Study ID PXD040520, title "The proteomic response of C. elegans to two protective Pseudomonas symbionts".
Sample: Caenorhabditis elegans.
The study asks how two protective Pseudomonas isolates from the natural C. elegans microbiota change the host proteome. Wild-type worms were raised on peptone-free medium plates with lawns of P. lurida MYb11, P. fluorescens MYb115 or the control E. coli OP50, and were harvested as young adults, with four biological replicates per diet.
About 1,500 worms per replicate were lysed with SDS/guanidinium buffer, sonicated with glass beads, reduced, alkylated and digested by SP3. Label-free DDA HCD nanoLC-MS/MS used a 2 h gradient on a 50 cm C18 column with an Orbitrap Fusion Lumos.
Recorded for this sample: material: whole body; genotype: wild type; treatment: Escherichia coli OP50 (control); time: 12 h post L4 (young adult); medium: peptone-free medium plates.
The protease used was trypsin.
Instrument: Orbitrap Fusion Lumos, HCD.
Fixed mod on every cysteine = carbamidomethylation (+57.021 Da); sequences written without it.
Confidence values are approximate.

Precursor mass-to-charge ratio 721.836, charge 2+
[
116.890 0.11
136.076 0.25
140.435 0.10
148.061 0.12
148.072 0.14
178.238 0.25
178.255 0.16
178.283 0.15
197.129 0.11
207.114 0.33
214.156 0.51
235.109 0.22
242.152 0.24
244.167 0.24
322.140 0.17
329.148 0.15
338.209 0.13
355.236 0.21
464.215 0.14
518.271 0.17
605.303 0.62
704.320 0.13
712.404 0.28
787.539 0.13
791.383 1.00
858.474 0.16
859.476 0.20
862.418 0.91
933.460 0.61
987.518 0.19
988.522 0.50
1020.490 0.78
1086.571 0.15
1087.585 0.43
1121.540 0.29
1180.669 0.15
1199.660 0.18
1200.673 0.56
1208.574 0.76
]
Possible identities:
1. YASTSAAWSGTGQR, 99%
Calculated mass: 1441.6586 Da | Bonds covered: 8 of 13 | From protein: Thioredoxin domain-containing protein (CELE_Y55F3AR.2, Q9N357) | Order not shown by the fragments: Y1-A2, G10-R14
Peaks accounted for: 136.076 imm. Y, 207.114 a2, 235.109 b2, 322.140 b3, 518.271 y5, 605.303 y6, 791.383 y7, 862.418 y8, 933.460 y9, 1020.490 y10, 1121.540 y11, 1208.574 y12